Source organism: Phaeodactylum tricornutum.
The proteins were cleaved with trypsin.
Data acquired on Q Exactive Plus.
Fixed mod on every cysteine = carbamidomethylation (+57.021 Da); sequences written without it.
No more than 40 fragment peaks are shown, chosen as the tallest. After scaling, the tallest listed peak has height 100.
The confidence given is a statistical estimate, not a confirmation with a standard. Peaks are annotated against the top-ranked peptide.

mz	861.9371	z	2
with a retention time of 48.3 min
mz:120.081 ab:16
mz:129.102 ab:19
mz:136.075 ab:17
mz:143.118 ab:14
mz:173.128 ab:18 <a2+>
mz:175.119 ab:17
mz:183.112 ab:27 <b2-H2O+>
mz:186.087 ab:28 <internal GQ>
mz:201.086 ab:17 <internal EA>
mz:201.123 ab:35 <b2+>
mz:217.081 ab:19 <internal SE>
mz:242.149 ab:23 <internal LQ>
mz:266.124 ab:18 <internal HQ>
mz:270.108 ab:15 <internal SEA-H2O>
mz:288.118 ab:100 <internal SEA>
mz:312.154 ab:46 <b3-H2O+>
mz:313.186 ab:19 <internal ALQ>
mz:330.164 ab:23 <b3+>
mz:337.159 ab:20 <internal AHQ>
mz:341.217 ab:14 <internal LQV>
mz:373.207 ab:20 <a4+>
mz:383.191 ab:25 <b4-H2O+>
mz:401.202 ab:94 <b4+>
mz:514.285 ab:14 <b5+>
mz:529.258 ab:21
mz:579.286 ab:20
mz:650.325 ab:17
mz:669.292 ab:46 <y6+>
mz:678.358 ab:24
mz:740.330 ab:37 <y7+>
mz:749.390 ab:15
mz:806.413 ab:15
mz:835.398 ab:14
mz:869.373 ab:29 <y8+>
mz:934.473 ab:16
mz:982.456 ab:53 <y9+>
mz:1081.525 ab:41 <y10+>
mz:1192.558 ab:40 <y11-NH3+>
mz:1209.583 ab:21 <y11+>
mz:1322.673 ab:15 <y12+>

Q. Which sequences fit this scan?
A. ISEALQVLEAHQAGQE
P(correct): 99%
Close rivals: n/a

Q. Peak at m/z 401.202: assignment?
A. It is b4+ at m/z 401.202: the first 4 residues (ISEA), charge 1+.